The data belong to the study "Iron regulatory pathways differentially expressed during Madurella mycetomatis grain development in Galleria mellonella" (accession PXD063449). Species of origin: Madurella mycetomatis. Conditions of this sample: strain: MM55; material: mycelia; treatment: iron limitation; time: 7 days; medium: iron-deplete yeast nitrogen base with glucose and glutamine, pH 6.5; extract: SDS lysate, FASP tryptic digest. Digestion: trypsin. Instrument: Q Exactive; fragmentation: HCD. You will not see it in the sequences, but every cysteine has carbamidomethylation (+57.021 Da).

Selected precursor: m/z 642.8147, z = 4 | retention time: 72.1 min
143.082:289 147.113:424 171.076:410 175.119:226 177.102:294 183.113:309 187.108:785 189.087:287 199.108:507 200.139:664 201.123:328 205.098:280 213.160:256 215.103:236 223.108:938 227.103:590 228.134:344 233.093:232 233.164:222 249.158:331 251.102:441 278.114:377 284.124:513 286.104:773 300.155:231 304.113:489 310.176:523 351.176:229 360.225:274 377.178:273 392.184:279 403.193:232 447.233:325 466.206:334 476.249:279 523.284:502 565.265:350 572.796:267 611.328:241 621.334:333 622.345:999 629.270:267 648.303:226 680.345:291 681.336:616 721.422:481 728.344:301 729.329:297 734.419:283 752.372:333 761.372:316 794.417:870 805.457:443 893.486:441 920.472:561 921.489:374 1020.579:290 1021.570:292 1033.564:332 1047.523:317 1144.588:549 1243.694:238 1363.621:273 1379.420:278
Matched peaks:
147.113 → y1
310.176 → y2
447.233 → y3
681.336 → y5
794.417 → y6
893.486 → y7
1144.588 → y10
572.796 → y10^2
761.372 → y13^2
189.087 → b2
304.113 → b3
752.372 → y13-H2O^2
171.076 → b2-H2O
286.104 → b3-H2O
284.124 → int(PEG)
351.176 → int(VGGH)
360.225 → int(VIF)
Peptide: STDVTPEGFLYDVGGHVIFSHYK
Certainty: firm, 99%
PTMs: none
Elemental formula: C119H170N28O36
Error: -1.4 ppm
Intensity explained: 31%
Bonds covered: 10 of 22
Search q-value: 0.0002
Protein match: Ferredoxin--NADP reductase (MMYC01_205425, A0A175W331)
Location: 46-68
Observed mass: 2567.230 Da
Termini: one end was not made by the enzyme
Stretches of unproven order: S1-T2, V4-L10, Y11-V13, G14-H16, F19-S20